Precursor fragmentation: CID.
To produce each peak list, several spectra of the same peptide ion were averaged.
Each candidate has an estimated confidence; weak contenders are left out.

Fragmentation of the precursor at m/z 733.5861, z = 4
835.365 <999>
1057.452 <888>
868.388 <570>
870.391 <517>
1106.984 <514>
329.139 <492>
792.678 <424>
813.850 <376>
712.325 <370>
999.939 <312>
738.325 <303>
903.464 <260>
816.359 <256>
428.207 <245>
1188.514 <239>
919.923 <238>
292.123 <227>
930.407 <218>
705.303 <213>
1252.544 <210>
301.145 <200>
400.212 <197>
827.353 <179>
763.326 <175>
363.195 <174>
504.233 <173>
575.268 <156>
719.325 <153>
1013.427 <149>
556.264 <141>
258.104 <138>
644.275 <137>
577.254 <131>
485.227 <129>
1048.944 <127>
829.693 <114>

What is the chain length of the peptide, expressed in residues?
Number of residues: 27.

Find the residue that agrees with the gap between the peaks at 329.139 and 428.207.
Here the gap is 99.068, a match for valine (V) with its residue mass of 99.068.

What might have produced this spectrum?
AAGEVGAYVDC(+57.02)VLTTHHHWDHAGGNEK (confidence 99%)

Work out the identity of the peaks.
504.233: y5
575.268: y6
712.325: y7
827.353: y8
1013.427: y9
644.275: y11^2
763.326: y13^2
813.850: y14^2
870.391: y15^2
919.923: y16^2
999.939: y17^2
1057.452: y18^2
705.303: y18^3
1106.984: y19^2
738.325: y19^3
1188.514: y20^2
792.678: y20^3
816.359: y21^3
1252.544: y22^2
835.365: y22^3
868.388: y23^3
930.407: y25^3
329.139: b4
428.207: b5
485.227: b6
556.264: b7
719.325: b8
1048.944: y18-NH3^2
301.145: a4
400.212: a5
258.104: internal AGE
292.123: internal GAY

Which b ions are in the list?
b4, b5, b6, b7 and b8.

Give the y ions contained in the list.
y5, y6, y7, y8, y9, y11, y13, y14, y15, y16, y17, y18, y19, y20, y21, y22, y23 and y25.